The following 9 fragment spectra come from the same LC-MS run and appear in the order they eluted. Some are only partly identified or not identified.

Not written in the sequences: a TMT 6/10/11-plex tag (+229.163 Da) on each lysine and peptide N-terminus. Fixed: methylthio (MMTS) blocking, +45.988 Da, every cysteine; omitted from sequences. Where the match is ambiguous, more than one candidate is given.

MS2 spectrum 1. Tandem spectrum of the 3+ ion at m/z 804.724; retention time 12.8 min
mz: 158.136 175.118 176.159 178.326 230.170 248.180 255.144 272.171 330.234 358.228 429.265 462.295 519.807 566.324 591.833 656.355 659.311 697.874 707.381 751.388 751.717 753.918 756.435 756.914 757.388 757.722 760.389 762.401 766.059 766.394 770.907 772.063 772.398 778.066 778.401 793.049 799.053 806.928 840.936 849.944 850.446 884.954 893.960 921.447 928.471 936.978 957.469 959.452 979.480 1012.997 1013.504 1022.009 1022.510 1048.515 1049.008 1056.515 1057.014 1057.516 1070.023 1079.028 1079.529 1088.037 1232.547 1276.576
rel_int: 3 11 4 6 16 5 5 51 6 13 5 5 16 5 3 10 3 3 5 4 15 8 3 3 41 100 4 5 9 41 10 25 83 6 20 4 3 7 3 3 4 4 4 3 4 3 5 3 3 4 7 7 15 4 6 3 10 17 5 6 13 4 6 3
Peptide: QAHKDSGETQASSSTS[Phospho]PR (confidence 80%) or QAHKDSGETQAS[Phospho]SSTSPR (confidence 5%)
Fragment matches, assuming the first:
ion	m/z
y2	272.17
precursor-H3PO4+++	772.06
b5++	519.81
intact tag	230.17
b16-H3PO4++ isotope	1022.51
b1	358.23
y1	175.12
b10++	770.91
b8++	656.36
b16-H3PO4++	1022.01
a1	330.23
b4++	462.30
b2	429.27
b3	566.32
b10-NH3++	762.40
y2-NH3	255.14
b12++ isotope	850.45
precursor-NH3+++	799.05
b12++	849.94
y13-H3PO4	1276.58
b9-H2O++	697.87
b14++	936.98
b7++	591.83
b12-H2O++	840.94

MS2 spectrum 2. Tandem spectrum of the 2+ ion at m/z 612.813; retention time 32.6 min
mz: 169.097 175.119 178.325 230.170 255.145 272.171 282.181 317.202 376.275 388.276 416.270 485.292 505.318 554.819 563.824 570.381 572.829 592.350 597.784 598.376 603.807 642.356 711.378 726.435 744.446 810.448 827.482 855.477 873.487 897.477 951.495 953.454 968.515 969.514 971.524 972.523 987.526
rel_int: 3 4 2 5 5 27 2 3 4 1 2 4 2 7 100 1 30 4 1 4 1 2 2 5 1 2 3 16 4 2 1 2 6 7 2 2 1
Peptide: SVS[Phospho]LQEPR (confidence 99%)
Formula: C46[13C]4H87N13[15N]O19P; Stretches of unproven order: L4-E6
Fragment matches:
ion	m/z
precursor-H3PO4++	563.82
y2	272.17
b6-H3PO4	855.48
y2-NH3	255.15
intact tag	230.17
b5-H3PO4	726.44
b3-H3PO4	485.29
b4-H3PO4	598.38
y1	175.12
b1	317.20
y5	642.36
b2	416.27
y6-H3PO4	711.38
y7-H3PO4	810.45
b6	953.45
precursor-H2O++	603.81
a2	388.28

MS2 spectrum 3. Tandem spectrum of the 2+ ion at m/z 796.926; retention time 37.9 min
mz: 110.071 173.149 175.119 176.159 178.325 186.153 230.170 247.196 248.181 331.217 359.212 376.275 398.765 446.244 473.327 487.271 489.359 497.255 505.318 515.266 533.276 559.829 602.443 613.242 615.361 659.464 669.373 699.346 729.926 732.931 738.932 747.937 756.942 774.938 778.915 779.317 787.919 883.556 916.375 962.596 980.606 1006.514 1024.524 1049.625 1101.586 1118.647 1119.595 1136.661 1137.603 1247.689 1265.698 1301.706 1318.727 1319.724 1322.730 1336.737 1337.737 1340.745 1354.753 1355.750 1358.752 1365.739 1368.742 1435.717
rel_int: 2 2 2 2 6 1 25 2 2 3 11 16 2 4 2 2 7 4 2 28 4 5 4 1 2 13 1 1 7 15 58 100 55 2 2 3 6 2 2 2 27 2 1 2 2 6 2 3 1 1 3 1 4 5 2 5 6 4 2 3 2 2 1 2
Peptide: ESS[Phospho]PSHGLLK (confidence 99%)
Formula: C61[13C]8H116N15[15N]2O23P; Stretches of unproven order: none
Fragment matches:
ion	m/z
precursor-H3PO4++	747.94
b3-H3PO4	515.27
y7	980.61
intact tag	230.17
y1	376.28
y4	659.46
b1	359.21
y2	489.36
precursor-H2O++	787.92
b2	446.24
y3	602.44
a1	331.22
y9-H3PO4	1136.66
b5-H2O	779.32
y8-H3PO4	1049.63
b9-H3PO4	1119.60
y6	883.56
imm. H	110.07
y7-H2O	962.60
b6-H2O	916.38
b8-H3PO4	1006.51
y5++	398.77
b3	613.24
b5-H3PO4	699.35

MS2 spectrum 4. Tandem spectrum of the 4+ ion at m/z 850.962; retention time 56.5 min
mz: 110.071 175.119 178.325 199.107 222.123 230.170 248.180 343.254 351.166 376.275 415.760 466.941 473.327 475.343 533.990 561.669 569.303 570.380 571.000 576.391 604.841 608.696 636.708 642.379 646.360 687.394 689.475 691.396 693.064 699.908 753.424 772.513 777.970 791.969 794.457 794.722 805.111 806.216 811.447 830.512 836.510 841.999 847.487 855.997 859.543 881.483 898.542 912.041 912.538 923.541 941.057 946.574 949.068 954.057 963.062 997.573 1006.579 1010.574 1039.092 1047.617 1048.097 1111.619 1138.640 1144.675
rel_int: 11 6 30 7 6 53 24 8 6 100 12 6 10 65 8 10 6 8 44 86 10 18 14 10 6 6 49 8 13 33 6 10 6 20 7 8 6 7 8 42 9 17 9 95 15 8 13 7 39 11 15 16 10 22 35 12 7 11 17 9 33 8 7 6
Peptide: AGKDIRPSDIAQITST[Phospho]PTSSM[Oxidation]LTVK (confidence 80%) or AGKDIRPSDIAQITS[Phospho]TPTSSM[Oxidation]LTVK (confidence 10%) or AGKDIRPSDIAQIT[Phospho]STPTSSM[Oxidation]LTVK (confidence 5%)
Fragment matches, assuming the first:
ion	m/z
y1	376.28
b12++	856.00
y3	576.39
y2	475.34
intact tag	230.17
y4	689.48
b12+++	571.00
b4	830.51
b13++	912.54
b14++	963.06
b9++	699.91
b16-H3PO4++	1048.10
b14-H2O++	954.06
b11++	791.97
b13+++	608.70
y7-CH4SO	946.57
y6-CH4SO	859.54
b15-H2O++	997.57
b4++	415.76
y6	923.54
y7	1010.57
b14+++	642.38
y5-CH4SO	772.51
y9++	604.84
y5	836.51
y8-CH4SO	1047.62
b12-NH3++	847.49
y8	1111.62
b9-NH3++	691.40
PT internal	199.11
b15++	1006.58
b9+++	466.94
y10-H3PO4++	646.36
y9-CH4SO	1144.68

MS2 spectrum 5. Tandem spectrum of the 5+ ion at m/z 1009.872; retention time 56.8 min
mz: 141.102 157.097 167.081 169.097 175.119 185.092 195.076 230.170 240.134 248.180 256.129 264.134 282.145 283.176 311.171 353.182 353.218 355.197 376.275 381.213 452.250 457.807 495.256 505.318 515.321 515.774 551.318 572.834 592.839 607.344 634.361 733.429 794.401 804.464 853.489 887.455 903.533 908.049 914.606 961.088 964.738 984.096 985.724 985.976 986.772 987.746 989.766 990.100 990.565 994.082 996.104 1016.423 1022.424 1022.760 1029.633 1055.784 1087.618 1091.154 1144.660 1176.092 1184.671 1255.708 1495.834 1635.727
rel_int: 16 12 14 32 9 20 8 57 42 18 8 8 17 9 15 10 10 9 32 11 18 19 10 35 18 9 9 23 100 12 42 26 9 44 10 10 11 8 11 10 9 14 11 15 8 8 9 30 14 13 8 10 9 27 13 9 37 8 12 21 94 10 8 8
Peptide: VKLDDDS[Phospho]EEDEESRECQESTSSVANPSPAAAPPSVAVEEK (confidence 40%) or VKLDDDSEEDEESRECQESTSSVANPS[Phospho]PAAAPPSVAVEEK (confidence 20%) or VKLDDDSEEDEESRECQESTSS[Phospho]VANPSPAAAPPSVAVEEK (confidence 5%) or VKLDDDSEEDEESRECQESTS[Phospho]SVANPSPAAAPPSVAVEEK (confidence 5%)
Fragment matches, assuming the first:
ion	m/z
y9++	592.84
y9	1184.67
intact tag	230.17
y5	804.46
PAA internal	240.13
y3	634.36
y8	1087.62
y2	505.32
PA internal	169.10
y1	376.28
y4	733.43
b6++	572.83
PS internal	185.09
b4++	457.81
PPSVA internal	452.25
b5++	515.32
PSP internal	282.15
PA-CO internal	141.10
PAAA internal	311.17
y7	990.57
PS-H2O internal	167.08
b5	1029.63
b6	1144.66
b7-H3PO4++	607.34
PS-CO internal	157.10
PPSV internal	381.21
b4	914.61
y6	903.53
y10	1255.71
PSPA internal	353.18
PSPAAA internal	495.26
PSVA internal	355.20
PPSVAV internal	551.32
PSP-H2O internal	264.13
SPA internal	256.13

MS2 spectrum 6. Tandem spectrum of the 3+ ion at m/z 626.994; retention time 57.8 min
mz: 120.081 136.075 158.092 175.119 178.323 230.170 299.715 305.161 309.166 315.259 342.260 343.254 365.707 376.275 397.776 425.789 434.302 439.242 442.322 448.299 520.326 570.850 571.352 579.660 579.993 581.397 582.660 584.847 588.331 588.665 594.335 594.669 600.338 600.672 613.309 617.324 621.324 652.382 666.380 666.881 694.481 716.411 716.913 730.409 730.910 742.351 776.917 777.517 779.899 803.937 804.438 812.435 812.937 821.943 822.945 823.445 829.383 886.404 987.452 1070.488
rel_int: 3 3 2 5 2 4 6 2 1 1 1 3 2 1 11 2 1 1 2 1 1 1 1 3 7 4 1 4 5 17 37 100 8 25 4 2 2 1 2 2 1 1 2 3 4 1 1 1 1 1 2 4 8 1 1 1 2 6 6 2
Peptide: IVRLT[Phospho]TGSEYQFR (confidence 99%)
Formula: C78[13C]4H133N21[15N]O26P; Stretches of unproven order: L4-T5, Y10-F12
Fragment matches:
ion	m/z
precursor-H3PO4+++	594.34
b5-H3PO4++	397.78
b3++	299.72
y7	886.40
y8	987.45
y1	175.12
y4	613.31
b3-NH3	581.40
intact tag	230.17
b11-H3PO4++ isotope	730.91
b9-H3PO4++	584.85
imm. F	120.08
b1	343.25
b11-H3PO4++	730.41
imm. Y	136.08
y9-H3PO4	1070.49
b10-H3PO4++ isotope	666.88
b10-H3PO4++	666.38
y1-NH3	158.09
y6	829.38
b2	442.32
y2-NH3	305.16
b12-H3PO4++ isotope	804.44
b12-H3PO4++	803.94
y5	742.35
b4-NH3	694.48
b6-H3PO4++	448.30
a1	315.26
b8-H3PO4++	520.33

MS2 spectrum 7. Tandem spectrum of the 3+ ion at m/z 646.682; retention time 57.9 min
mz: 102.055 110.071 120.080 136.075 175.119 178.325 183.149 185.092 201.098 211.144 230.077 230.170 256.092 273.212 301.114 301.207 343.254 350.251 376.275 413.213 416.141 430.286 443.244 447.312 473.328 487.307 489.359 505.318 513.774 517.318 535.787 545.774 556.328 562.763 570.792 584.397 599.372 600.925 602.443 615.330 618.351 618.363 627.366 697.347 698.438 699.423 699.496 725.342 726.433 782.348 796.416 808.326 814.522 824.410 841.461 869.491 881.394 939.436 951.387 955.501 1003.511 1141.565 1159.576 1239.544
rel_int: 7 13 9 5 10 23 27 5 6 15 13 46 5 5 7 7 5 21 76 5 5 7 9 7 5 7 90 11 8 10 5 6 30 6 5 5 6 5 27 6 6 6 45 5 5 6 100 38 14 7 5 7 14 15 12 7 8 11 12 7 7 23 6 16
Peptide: SGS[Phospho]LAVDNADPILK (confidence 70%) or S[Phospho]GSLAVDNADPILK (confidence 30%)
Fragment matches, assuming the first:
ion	m/z
y4	699.50
y2	489.36
y1	376.28
intact tag	230.17
b5-H3PO4	627.37
b5	725.34
b4-H3PO4	556.33
PI-CO internal	183.15
y3	602.44
b10-H3PO4	1141.57
y4++	350.25
b10	1239.54
b6	824.41
PI internal	211.14
b6-H3PO4	726.43
y5	814.52
DN internal	230.08
b7-H3PO4	841.46
b7	939.44
b3-H3PO4	443.24
DNA internal	301.11
b8-H3PO4	955.50
a6	796.42
a5	697.35
DNAD internal	416.14

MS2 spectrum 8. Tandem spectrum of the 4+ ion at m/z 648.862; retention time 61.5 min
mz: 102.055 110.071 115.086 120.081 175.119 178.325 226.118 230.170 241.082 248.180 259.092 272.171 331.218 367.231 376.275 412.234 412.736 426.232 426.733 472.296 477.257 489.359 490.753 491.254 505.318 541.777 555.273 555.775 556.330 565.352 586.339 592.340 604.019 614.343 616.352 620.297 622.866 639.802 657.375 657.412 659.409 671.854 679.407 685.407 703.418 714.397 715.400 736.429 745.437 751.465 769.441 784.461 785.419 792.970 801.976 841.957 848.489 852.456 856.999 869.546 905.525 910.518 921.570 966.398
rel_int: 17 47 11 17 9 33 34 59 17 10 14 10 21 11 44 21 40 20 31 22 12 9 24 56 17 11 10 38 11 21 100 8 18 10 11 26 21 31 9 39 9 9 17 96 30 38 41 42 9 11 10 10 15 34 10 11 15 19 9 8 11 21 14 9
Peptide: LENVPQLNLDKS[Phospho]PTEK (confidence 98%)
Formula: C103[13C]12H194N24[15N]3O37P; Stretches of unproven order: L1-E2, P5-Q6, N8-L9, K11-S12, P13-T14
Fragment matches:
ion	m/z
b3	586.34
b4	685.41
intact tag	230.17
y1	376.28
y9-H3PO4++	736.43
a4	657.41
y10-H3PO4++	792.97
y4	703.42
b2	472.30
b6	910.52
y7-H3PO4++	622.87
y6-H3PO4++	565.35
y2	505.32
y8-H3PO4++	679.41
imm. E	102.06
y9++	785.42
y10++	841.96
y12-H3PO4++	905.53
y6++	614.34
y7++	671.85
y11-H3PO4++	857.00

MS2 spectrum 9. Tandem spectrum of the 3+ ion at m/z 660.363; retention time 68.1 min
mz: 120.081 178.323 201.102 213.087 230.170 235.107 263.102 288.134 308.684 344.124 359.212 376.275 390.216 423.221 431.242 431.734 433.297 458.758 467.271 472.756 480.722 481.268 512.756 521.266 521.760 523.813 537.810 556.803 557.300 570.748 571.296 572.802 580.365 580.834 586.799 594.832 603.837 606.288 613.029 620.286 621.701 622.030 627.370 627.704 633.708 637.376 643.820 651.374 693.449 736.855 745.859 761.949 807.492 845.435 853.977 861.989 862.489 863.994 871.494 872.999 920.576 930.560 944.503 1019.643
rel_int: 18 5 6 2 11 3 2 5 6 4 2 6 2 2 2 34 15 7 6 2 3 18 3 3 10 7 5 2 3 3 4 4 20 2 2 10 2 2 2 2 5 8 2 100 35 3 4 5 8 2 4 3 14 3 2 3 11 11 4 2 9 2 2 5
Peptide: ETRYT[Phospho]VINLFGK (confidence 98%)
Formula: C82[13C]8H146N19[15N]2O26P; Stretches of unproven order: T2-R3
Fragment matches:
ion	m/z
precursor-H3PO4+++	627.70
b5-H3PO4++	431.73
y3	580.37
b6-H3PO4++	481.27
imm. F	120.08
y2	433.30
y5	807.49
intact tag	230.17
b8-H3PO4++	594.83
y6	920.58
y4	693.45
b3++	308.68
y1	376.28
y7	1019.64
b9-H3PO4++	651.37
b7-H3PO4++	537.81
b8++	643.82
b5++	480.72
y11-H3PO4++	761.95
b7++	586.80
b1	359.21
b4++	390.22

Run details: Material from Mus musculus was analysed. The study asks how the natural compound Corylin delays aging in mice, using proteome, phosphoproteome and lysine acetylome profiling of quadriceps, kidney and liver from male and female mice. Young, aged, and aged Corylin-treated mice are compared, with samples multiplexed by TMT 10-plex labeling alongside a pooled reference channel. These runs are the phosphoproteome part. Sample details: strain: C57BL/6J; material: quadriceps muscle; extract: TiO2 phosphopeptide enrichment (acetyl-lysine flow-through); sex: female; mixed groups: young, aged, aged + Corylin, pooled reference. The protease used was trypsin. Spectra from Orbitrap Fusion Lumos.